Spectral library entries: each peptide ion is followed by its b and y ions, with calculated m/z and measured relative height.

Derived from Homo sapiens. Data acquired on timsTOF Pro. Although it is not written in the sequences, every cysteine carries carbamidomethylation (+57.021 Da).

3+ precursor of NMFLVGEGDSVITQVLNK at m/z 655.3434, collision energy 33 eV
246.091	188	b2+
261.156	222	y2+
301.187	171	y5++
351.711	188	y6++
374.240	366	y3+
393.159	520	b3+
408.253	144	y7++
473.308	366	y4+
506.243	470	b4+
587.327	129	y11++
601.367	245	y5+
605.312	248	b5+
662.333	121	b6+
680.359	59	y13++
702.414	999	y6+
729.894	197	y14++
791.376	61	b7+
815.499	455	y7+
848.397	87	b8+
914.567	55	y8+
963.424	23	b9+
1001.599	121	y9+
1050.456	44	b10+
1116.626	104	y10+
1149.525	23	b11+
1173.647	108	y11+
1359.711	104	y13+
1458.780	68	y14+

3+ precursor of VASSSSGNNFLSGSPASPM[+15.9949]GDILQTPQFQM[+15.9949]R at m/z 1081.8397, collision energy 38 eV
345.177	565	b4+
411.700	739	y6++
450.213	739	y3+
462.224	630	y7++
526.253	706	y8++
576.262	836	b7+
582.795	717	y9++
597.281	261	y4+
639.337	619	y10++
690.305	630	b8+
725.340	380	y5+
725.361	565	y12++
804.348	554	b9+
822.393	760	y6+
847.405	695	y14++
890.921	423	y15++
923.440	988	y7+
951.417	999	b10+
974.966	489	y17++
1018.482	109	y18++
1046.993	467	y19++
1051.499	445	y8+
1064.501	326	b11+
1090.509	662	y20++
1147.051	250	y21++
1151.533	619	b12+
1164.583	467	y9+
1277.607	293	y23++
1277.667	521	y10+
1295.586	532	b14+
1363.139	619	y25++
1463.676	662	b16+
1550.708	554	b17+

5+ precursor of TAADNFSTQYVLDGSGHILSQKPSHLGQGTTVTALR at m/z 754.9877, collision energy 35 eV
359.156	420	b4+
359.240	389	y3+
460.288	92	y4+
473.199	458	b5+
502.280	480	y10++
559.356	206	y5+
620.267	381	b6+
627.352	427	y12++
660.404	473	y6+
707.299	541	b7+
719.394	671	y14++
761.452	282	y7+
783.442	999	y15++
808.347	206	b8+
818.473	633	y8+
847.471	458	y16++
890.987	625	y17++
936.406	496	b9+
939.437	359	b18++
946.532	473	y9+
947.529	869	y18++
1003.553	511	y10+
1004.071	724	y19++
1099.469	92	b10+
1101.111	236	y21++
1116.637	450	y11+
1173.138	153	y23++
1198.537	252	b11+
1230.651	290	y24++
1287.193	595	y25++
1328.144	175	b25++
1336.728	252	y26++
1437.781	267	y14+

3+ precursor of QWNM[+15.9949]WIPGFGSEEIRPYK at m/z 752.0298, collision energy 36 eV
315.145	267	b2+
407.229	417	y3+
429.188	412	b3+
467.753	199	y7++
511.269	179	y8++
539.780	102	y9++
563.330	150	y4+
576.224	296	b4+
613.314	238	y10++
641.825	136	y11++
676.414	432	y5+
690.351	999	y12++
746.893	562	y13++
762.303	233	b5+
805.457	242	y6+
839.933	412	y14++
875.387	228	b6+
913.451	131	y15++
924.430	233	b15++
934.499	155	y7+
970.472	335	y16++
1021.531	262	y8+
1029.461	121	b8+
1054.488	53	b17++
1078.553	209	y9+
1225.621	53	y10+
1233.551	233	b10+
1282.643	247	y11+
1379.695	49	y12+

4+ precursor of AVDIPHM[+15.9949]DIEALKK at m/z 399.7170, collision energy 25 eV
388.292	661	y3+
459.329	808	y4+
496.277	881	b5+
550.792	529	y9++
588.372	441	y5+
599.318	999	y10++
633.336	970	b6+
701.456	852	y6+
816.483	323	y7+
963.518	735	y8+

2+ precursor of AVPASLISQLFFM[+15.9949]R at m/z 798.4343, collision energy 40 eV
268.166	304	b3+
322.154	727	y2+
339.203	956	b4+
469.223	565	y3+
616.291	739	y4+
652.403	543	b7+
729.375	380	y5+
739.435	586	b8+
857.434	749	y6+
867.493	402	b9+
944.466	640	y7+
1057.550	999	y8+
1170.634	391	y9+
1257.666	771	y10+
1425.756	510	y12+

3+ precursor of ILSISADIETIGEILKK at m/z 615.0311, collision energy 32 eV
227.175	351	b2+
275.208	381	y2+
314.207	263	b3+
315.713	114	y5++
344.224	69	y6++
388.292	280	y3+
400.766	69	y7++
427.292	117	b4+
451.289	97	y8++
501.376	283	y4+
514.324	66	b5+
515.811	115	y9++
572.353	94	y10++
585.361	19	b6+
629.866	195	y11++
630.419	239	y5+
665.385	195	y12++
687.440	999	y6+
700.388	229	b7+
708.901	891	y13++
765.443	168	y14++
800.524	462	y7+
808.959	928	y15++
813.472	56	b8+
865.501	283	y16++
901.572	871	y8+
942.514	87	b9+
1030.614	766	y9+
1043.562	44	b10+
1143.698	83	y10+
1258.725	158	y11+
1329.762	16	y12+
1342.710	90	b13+
1416.794	90	y13+

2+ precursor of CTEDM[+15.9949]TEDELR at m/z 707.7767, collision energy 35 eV
262.086	695	b2+
288.203	966	y2+
391.128	532	b3+
417.246	500	y3+
506.155	565	b4+
532.273	815	y4+
661.315	999	y5+
762.363	391	y6+
883.281	109	b7+
909.398	250	y7+
1024.425	684	y8+
1127.350	119	b9+
1153.468	119	y9+
1254.515	510	y10+

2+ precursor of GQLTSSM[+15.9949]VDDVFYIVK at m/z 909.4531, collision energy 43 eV
299.171	528	b3+
359.265	292	y3+
400.219	920	b4+
487.251	730	b5+
522.329	808	y4+
574.283	584	b6+
669.397	999	y5+
721.319	517	b7+
768.465	685	y6+
935.414	270	b9+
998.519	247	y8+
1050.441	247	b10+
1097.588	146	y9+
1244.623	483	y10+
1296.578	393	b12+
1331.655	719	y11+
1418.687	123	y12+
1519.735	123	y13+

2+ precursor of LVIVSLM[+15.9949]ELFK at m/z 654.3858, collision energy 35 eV
213.160	999	b2+
294.181	760	y2+
407.265	775	y3+
796.427	835	y6+
883.459	686	y7+
982.528	879	y8+
1095.612	745	y9+

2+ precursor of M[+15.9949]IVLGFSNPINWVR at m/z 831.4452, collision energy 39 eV
261.127	393	b2+
274.187	751	y2+
360.195	999	b3+
460.267	273	y3+
473.279	244	b4+
530.301	164	b5+
574.310	547	y4+
677.369	244	b6+
687.394	298	y5+
764.401	239	b7+
784.446	601	y6+
878.444	253	b8+
898.489	288	y7+
985.521	318	y8+
1132.590	552	y9+
1189.611	432	y10+
1302.695	224	y11+
1401.764	60	y12+
1514.848	119	y13+

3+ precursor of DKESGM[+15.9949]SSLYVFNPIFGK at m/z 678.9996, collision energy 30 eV
204.134	309	y2+
332.634	628	b6++
338.195	319	y6++
351.203	811	y3+
376.150	371	b7++
411.729	455	y7++
419.666	256	b8++
460.204	267	b4+
461.263	314	y8++
464.287	445	y4+
476.208	450	b9++
517.225	392	b5+
542.795	319	y9++
557.740	335	b10++
561.340	999	y5+
599.337	434	y10++
607.274	502	b11++
664.261	246	b6+
675.382	920	y6+
680.808	350	b12++
686.369	272	y12++
737.830	214	b13++
751.293	246	b7+
759.887	492	y13++
786.356	63	b14++
822.451	795	y7+
838.325	445	b8+
842.898	314	b15++
896.435	188	y16++
916.432	324	b16++
921.519	957	y8+
951.409	361	b9+
1084.583	340	y9+
1114.472	272	b10+
1197.667	120	y10+
1213.541	188	b11+
1360.609	330	b12+
1371.731	125	y12+